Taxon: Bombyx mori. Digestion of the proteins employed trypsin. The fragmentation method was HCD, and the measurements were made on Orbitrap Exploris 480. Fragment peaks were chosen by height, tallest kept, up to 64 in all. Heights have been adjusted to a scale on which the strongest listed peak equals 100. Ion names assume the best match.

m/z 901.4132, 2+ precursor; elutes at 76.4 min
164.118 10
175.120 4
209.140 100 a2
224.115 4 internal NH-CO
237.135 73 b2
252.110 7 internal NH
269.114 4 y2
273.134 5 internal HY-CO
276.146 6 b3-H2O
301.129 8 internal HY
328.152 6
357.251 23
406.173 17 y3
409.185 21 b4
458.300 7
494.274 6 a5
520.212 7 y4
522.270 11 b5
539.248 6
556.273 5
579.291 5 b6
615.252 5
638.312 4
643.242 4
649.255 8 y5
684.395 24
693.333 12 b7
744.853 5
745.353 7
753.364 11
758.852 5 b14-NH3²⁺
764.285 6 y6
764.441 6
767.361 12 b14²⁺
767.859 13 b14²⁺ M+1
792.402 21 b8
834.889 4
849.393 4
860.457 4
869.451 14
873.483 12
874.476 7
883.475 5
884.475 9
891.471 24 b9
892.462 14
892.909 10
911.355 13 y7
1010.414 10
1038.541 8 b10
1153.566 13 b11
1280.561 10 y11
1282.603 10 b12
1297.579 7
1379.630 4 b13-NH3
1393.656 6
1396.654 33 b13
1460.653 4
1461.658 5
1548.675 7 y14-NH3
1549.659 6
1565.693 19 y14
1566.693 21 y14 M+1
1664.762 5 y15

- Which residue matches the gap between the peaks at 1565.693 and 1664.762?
  The spacing of 99.069 matches valine (V), whose residue mass is 99.068.

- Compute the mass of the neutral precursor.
  It comes to 1800.812 Da, via (m/z − 1.00728) × 2.

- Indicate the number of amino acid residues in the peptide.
  16 amino acid residues.

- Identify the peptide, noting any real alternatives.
  HVGDLGNVVFDENHYS
Confidence: 99%

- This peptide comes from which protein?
  Superoxide dismutase [Cu-Zn] (time, Q08J22), residues 100 to 115 (other genes whose proteins hold it: 1).